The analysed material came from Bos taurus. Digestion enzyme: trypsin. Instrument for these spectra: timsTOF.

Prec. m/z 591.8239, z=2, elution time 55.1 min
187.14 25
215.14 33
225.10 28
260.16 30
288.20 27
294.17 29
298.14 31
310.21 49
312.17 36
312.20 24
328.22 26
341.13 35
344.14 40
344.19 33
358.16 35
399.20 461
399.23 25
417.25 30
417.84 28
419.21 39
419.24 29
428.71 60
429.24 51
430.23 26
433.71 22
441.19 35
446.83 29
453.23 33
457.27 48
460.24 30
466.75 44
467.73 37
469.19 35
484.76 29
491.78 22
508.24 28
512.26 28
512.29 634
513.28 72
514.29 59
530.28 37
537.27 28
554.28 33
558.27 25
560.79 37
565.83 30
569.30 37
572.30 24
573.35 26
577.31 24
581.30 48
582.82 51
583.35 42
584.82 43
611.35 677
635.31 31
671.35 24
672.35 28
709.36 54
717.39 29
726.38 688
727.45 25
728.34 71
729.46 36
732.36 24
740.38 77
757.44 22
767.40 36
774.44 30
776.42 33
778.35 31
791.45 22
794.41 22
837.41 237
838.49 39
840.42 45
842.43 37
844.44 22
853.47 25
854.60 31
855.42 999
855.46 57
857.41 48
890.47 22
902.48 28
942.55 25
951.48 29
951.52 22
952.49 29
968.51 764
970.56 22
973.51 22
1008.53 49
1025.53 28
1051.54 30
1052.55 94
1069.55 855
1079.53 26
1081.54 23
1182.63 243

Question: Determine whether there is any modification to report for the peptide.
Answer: None to report.

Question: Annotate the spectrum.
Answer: 312.17: y2, 399.20: y3, 512.29: y4, 611.35: y5, 726.38: y6, 855.42: y7, 968.51: y8, 484.76: y8++, 1069.55: y9, 328.22: b3, 457.27: b4, 671.35: b6, 1008.53: b9, 709.36: y6-NH3, 837.41: y7-H2O, 419.21: y7-H2O++, 951.48: y8-NH3, 1051.54: y9-H2O, 310.21: b3-H2O, 554.28: b5-H2O, 853.47: b8-H2O, 187.14: a2, 582.82: precursor-H2O++, 1182.63: precursor, 344.14: EDV internal, 952.49: y8-NH3 13C

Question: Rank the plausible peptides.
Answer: ITLEDVISHR
Probability: 0.99

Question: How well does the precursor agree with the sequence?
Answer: The m/z calculates to 591.8275, so the error is -6.1 ppm.

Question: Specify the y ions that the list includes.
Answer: y2, y3, y4, y5, y6, y7, y8 and y9.

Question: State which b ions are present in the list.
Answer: b3, b4, b6 and b9.